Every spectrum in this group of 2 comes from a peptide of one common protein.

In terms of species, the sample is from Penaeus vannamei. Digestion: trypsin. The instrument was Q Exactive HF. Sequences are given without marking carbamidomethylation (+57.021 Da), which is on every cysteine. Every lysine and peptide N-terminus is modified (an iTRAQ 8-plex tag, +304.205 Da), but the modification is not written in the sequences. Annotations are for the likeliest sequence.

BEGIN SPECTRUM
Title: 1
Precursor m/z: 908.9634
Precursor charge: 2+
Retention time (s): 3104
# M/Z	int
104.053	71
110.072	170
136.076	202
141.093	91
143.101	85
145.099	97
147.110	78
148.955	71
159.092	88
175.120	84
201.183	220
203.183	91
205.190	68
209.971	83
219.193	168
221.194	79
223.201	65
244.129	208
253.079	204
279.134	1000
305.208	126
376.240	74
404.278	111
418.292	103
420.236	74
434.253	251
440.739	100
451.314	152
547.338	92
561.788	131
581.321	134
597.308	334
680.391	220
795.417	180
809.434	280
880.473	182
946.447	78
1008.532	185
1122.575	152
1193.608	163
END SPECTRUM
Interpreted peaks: 279.134 = y2 +PY; 434.253 = b1 +E; 581.321 = b2 +F; 680.391 = b3 +V; 809.434 = b4 +E; 880.473 = b5 +A; 1008.532 = b6 +Q; 1122.575 = b7 +N; 1193.608 = b8 +A; 104.053 = imm M; 136.076 = imm Y
Top hit: EFVEAQNAITMPY
Posterior probability: 99%

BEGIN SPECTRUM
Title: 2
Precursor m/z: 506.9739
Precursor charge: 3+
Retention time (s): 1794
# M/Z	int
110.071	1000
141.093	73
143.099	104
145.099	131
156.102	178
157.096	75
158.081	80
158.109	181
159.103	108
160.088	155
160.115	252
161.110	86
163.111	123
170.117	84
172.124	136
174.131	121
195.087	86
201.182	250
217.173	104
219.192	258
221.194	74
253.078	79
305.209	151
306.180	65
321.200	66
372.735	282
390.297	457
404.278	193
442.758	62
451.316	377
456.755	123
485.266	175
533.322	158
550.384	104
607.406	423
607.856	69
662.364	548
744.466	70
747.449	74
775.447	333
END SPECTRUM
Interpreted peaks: 451.316 = y1 +K; 550.384 = y2 +V; 607.406 = y3 +G; 744.466 = y4 +H; 372.735 = y4^2; 404.278 = b1 +V; 533.322 = b2 +E; 662.364 = b3 +E; 775.447 = b4 +L; 456.755 = b5^2 +H; 485.266 = b6^2 +G; 747.449 = a4; 157.096 = GV internal; 195.087 = HG internal; 110.071 = imm H; 305.209 = tag ion
Top hit: VEELHGVK
Posterior probability: 99%

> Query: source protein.
Prolyl endopeptidase (C7M84_022428, A0A423U6S1).

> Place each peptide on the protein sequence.
VEELHGVK (63-70), EFVEAQNAITMPY (88-100).

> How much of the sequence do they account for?
In residues: 21 of 673, or 3%.